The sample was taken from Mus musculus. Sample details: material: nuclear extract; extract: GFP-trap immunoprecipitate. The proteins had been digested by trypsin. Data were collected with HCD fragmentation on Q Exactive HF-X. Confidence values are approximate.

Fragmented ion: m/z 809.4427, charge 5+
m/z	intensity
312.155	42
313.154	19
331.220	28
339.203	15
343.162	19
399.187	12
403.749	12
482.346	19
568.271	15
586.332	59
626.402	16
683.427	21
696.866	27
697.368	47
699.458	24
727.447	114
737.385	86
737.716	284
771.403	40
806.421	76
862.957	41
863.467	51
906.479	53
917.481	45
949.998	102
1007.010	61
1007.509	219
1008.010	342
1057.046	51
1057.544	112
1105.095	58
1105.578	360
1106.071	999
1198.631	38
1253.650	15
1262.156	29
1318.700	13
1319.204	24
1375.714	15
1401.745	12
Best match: RVLISGTPIQNDLLEYFSLVHFVNSGILGTAHEFKK, 0.60; alternatively another sequence or form, 0.40
Neutral mass: 4042.177 Da
Peak annotations:
mz,ion
917.481,y8
1401.745,y13
1262.156,y22(2+)
1318.700,y23(2+)
482.346,b4
626.402,b6
727.447,b7
1253.650,y22-NH3(2+)
403.749,b8-H2O(2+)
1319.204,y23(2+) 13C